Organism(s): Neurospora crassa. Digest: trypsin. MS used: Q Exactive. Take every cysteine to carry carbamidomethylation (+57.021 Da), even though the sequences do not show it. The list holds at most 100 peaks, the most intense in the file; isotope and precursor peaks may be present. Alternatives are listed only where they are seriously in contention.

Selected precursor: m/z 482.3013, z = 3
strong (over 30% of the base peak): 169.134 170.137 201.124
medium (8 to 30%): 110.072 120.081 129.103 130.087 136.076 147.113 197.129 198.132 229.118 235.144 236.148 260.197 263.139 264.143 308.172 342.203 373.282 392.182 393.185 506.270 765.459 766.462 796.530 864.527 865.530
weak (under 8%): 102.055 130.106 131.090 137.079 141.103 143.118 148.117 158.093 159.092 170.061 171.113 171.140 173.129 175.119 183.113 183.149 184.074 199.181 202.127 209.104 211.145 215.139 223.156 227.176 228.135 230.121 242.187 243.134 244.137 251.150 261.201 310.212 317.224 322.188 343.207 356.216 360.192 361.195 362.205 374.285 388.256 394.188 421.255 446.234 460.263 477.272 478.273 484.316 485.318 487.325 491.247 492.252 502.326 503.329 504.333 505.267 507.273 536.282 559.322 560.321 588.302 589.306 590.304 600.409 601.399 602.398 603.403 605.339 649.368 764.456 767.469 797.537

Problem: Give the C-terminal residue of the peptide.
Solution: K (lysine).

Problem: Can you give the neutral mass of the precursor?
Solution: With 1.00728 as the proton mass, (m/z − 1.00728) × 3 = 1443.882 Da.

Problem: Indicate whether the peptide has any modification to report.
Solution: No, none to report.

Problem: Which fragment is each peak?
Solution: a2+ 201.124; y1+ 147.113; y1-H2O+ 129.103; y1-NH3+ 130.087; y2+ 260.197; b2+ 229.118; imm H 110.072; internal-VAH 308.172; y8+ 796.530; y4+ 388.256; y2+ iso1 261.201; y5+ 487.325; y6+ 600.409; internal-AHL 322.188; b6+ 649.368; y8+ iso1 797.537; b2+ iso1 230.121; internal-LPV 310.212; y1+ iso1 148.117; a2+ iso1 202.127; y1-H2O+ iso1 130.106; y1-NH3+ iso1 131.090; y2-H2O+ 242.187; b5+ 536.282; internal-VAG 228.135; internal-LVAH 421.255

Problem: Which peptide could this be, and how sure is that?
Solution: DLVAHLPVLVAGLK
Match probability: 0.99

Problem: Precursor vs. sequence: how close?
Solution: Theoretical m/z 482.3011; mass error +0.5 ppm.